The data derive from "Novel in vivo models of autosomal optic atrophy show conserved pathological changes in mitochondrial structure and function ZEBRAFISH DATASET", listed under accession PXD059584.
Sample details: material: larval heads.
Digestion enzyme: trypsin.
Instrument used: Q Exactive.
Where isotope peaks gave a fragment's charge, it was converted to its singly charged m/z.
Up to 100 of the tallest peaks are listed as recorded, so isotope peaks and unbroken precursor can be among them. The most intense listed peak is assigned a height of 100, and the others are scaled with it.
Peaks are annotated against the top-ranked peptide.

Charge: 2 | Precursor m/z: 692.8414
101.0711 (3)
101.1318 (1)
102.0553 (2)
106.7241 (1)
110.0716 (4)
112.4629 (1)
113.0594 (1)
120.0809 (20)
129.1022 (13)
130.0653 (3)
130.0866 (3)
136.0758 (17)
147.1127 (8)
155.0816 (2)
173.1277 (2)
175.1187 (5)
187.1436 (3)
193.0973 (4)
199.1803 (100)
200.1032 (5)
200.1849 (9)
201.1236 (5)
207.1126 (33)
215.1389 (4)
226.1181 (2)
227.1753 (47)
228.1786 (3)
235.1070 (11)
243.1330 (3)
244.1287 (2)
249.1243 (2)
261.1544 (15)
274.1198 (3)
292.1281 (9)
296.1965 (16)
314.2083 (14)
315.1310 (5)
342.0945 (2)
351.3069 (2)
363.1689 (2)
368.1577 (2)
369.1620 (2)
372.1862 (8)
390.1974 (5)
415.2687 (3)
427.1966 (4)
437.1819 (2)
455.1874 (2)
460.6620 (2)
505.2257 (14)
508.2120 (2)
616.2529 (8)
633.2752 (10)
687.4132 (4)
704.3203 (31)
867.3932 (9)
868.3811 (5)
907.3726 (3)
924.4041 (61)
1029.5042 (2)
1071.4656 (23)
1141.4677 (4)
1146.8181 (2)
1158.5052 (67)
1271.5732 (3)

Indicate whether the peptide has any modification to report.
No, none.

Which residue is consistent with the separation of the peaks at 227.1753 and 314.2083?
Gap of 87.0330 observed, consistent with residue mass 87.0320 for serine (S).

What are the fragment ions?
y1+ +K = 147.1127; y2+ +N = 261.1544; y3+ +E = 390.1974; y4+ +D = 505.2257; y5+ +Q = 633.2752; y6+ +A = 704.3203; y7+ +Y = 867.3932; y8+ +G = 924.4041; y9+ +F = 1071.4656; y10+ +S = 1158.5052; y11+ +L = 1271.5732; b2+ +LL = 227.1753; b3+ +S = 314.2083; y1-H2O+ = 129.1022; y1-NH3+ = 130.0866; y2-NH3+ = 244.1287; y3-H2O+ = 372.1862; y5-NH3+ = 616.2529; y8-NH3+ = 907.3726; y10-NH3+ = 1141.4677; b3-H2O+ = 296.1965; a2+ = 199.1803; internal-LS-CO = 173.1277; internal-AQ = 200.1032; internal-LS = 201.1236; internal-SF-CO = 207.1126; internal-SF = 235.1070; internal-SFG-H2O = 274.1198; internal-SFG = 292.1281; internal-AQD = 315.1310; internal-YAQ = 363.1689; internal-FGY = 368.1577; imm(Q) = 101.0711; imm(E) = 102.0553; imm(F) = 120.0809; imm(Y) = 136.0758; a2+ M+1 = 200.1849; b2+ M+1 = 228.1786

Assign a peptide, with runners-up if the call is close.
{"LLSFGYAQDENK": "near certain, 99%"}

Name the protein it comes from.
Si:dkey-276j7.1 (si:dkey-276j7.1, E7FD23), residues 184 to 195.

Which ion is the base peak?
Ion: a2+. m/z: 199.1803. Corresponds to the first 2 residues (LL), charge 1+, minus CO.

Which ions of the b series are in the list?
b2 and b3.

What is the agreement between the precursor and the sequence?
Against the calculated m/z of 692.8408, the error is +0.9 ppm.